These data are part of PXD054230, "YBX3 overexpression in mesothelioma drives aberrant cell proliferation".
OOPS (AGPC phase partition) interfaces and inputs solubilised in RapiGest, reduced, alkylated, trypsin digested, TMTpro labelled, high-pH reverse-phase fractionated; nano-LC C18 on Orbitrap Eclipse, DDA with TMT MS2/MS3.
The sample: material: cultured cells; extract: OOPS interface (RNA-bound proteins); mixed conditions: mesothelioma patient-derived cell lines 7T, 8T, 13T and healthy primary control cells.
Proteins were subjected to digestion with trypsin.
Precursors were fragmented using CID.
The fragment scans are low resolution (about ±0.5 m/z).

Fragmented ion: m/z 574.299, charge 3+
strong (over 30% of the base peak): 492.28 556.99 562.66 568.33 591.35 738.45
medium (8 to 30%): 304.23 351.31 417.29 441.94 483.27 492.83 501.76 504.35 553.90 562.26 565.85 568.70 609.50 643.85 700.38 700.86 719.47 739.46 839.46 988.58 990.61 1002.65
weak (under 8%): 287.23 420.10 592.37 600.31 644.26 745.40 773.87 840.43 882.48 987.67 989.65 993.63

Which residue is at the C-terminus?
R, that is, arginine.

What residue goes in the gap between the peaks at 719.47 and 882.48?
The residue mass of tyrosine (Y) is 163.06, which matches the gap of 163.01.

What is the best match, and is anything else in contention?
#1 [TMTpro]-QGTQYTFSSIER 99%

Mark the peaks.
287.23 is y2-NH3, 304.23 is y2, 417.29 is y3, 441.94 is b5 2+, 483.27 is b6-H2O 2+, 492.28 is b6 2+, 501.76 is y8 2+, 504.35 is y4, 556.99 is b7-H2O 2+ or y9-H2O 2+, 565.85 is y9 2+ or b7 2+, 568.33 is precursor-H2O 3+, 591.35 is y5 or b3, 600.31 is b8-H2O 2+, 609.50 is b8 2+, 643.85 is b9-H2O 2+, 700.38 is b10-H2O 2+, 719.47 is b4, 738.45 is y6, 739.46 is y6 13C, 773.87 is b11 2+, 839.46 is y7, 840.43 is y7 13C, 882.48 is b5, 1002.65 is y8

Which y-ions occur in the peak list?
y2, y3, y4, y6, y7 and y8.